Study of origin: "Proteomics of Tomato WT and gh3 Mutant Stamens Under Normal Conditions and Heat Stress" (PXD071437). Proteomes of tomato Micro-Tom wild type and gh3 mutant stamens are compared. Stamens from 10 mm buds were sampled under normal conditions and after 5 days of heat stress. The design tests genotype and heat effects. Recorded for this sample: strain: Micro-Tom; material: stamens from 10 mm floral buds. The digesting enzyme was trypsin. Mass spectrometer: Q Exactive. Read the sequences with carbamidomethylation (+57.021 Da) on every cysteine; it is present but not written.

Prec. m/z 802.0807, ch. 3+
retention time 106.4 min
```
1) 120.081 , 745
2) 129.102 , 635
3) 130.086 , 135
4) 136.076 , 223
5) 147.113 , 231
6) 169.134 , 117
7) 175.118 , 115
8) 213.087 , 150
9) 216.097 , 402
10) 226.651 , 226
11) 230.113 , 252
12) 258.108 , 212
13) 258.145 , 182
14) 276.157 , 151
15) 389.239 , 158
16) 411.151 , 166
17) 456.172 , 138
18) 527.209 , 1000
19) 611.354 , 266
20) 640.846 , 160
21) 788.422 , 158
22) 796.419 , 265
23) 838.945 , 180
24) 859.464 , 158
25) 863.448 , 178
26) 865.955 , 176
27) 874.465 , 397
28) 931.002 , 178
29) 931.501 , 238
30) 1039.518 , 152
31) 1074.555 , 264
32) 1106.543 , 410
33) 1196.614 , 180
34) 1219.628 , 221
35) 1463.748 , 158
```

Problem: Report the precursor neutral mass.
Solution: It is 2403.220 Da, since (m/z − 1.00728) × 3 gives that value.

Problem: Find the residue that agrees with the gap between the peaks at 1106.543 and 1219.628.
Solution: Gap 113.085: leucine or isoleucine (L/I), residue mass 113.084.

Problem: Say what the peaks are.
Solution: y1 +K (147.11); y2 +E (276.16); y3 +L (389.24); y7 (863.45); y9 +NE (1106.54); y10 +L (1219.63); y13^2+ +LDK (788.42); y14^2+ +T (838.95); y15^2+ +A (874.47); y16^2+ +L (931.00); b2 +QE (258.11); y1-H2O (129.10); y1-NH3 (130.09); y2-H2O (258.15); y15-NH3^2+ (865.96); b4-NH3 (456.17); b5-NH3 (527.21); b10-H2O (1039.52); b12-H2O^2+ (640.85); a2 (230.11); parent-NH3^3+ (796.42); int. TN (216.10); y16^2+ 13C (931.50)

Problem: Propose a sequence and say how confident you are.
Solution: QETNALATLDKLNETLEMLEK
Match confidence: 0.99

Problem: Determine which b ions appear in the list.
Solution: b2.

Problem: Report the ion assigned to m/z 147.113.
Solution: Identity of m/z 147.113: y1 - the last residue (K), charge 1+.

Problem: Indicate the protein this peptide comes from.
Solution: Uncharacterized protein (LOC101248169, A0A3Q7JPX8), residues 11 to 31; number of other genes with the same peptide: 1.